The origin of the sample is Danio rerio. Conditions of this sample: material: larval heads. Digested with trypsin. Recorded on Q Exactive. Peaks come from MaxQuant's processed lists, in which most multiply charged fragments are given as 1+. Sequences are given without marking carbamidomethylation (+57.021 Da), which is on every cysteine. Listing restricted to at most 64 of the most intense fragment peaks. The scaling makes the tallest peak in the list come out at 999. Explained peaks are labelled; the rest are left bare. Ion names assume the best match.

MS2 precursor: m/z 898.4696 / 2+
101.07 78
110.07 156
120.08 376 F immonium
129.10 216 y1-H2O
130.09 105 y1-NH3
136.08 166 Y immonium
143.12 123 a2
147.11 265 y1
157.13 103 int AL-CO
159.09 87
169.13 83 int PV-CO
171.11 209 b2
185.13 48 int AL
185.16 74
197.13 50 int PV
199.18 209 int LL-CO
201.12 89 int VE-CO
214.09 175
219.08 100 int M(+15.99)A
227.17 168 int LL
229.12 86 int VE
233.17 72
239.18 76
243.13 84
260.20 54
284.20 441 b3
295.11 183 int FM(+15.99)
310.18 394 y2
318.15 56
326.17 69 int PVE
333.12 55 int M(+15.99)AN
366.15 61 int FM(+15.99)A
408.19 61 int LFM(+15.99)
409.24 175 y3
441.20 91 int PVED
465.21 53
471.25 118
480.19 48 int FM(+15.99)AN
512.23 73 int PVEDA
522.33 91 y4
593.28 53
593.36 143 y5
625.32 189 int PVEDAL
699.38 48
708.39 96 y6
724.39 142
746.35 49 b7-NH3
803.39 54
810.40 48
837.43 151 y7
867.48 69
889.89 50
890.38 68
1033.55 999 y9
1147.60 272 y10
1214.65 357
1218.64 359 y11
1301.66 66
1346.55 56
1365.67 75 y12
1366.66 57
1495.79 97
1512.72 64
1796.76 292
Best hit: GLLFM(+15.99)ANPVEDALVYK [99%]
Modified residues: oxidation on M5 | Precursor error: +1.1 ppm | Explained intensity: 71% | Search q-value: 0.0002 | From protein: Integrin alpha-7 isoform X1 (itga7, A0AC58GRA4) | Location: 209-224 | Precursor neutral mass: 1794.925 Da | Residues the ladder does not order: G1-L2, P8-V9